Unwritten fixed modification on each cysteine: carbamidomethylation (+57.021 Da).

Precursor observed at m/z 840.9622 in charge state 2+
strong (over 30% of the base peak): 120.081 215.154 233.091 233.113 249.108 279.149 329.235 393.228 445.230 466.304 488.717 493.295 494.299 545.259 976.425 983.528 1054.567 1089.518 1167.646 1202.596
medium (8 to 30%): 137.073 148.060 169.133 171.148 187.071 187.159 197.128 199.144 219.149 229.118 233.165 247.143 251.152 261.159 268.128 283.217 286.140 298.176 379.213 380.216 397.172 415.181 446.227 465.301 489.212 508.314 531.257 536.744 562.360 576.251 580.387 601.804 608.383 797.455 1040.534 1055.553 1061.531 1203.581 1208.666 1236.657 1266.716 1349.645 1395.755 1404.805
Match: EGVEVLAWRPVPVTE
Estimated confidence: 90%
PTMs: none
Monoisotopic mass: 1679.8883 Da
Precursor error: +12.8 ppm
Backbone bonds with an ion: 11 of 14
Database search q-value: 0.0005
Source protein: glutamate synthase (ferredoxin) (LOC112286024, A0A7I4EPB0)
Protein positions: 209-223
Measured neutral mass: 1679.910 Da
Cleavage: one end was not made by the enzyme
Order not fixed by the main ion series: E1-G2, P10-V11, P12-V13
Ions assigned: y1 +E (148.060), y2 +T (249.108), y4 +PV (445.230), y7 +RPV (797.455), y8 +W (983.528), y9 +A (1054.567), y10 +L (1167.646), y11 +V (1266.716), y12 +E (1395.755), b2 +EG (187.071), b3 +V (286.140), b4 +E (415.181), b9 (1040.534), b11 +PV (1236.657), b3-H2O (268.128), b4-H2O (397.172), int PVT (298.176), int PVPVT (494.299)

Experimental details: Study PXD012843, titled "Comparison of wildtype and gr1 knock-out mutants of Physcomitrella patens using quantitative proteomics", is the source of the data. The sample material stems from Physcomitrium patens. Cleaved with trypsin. The spectra come from Q Exactive, and fragmentation was by HCD.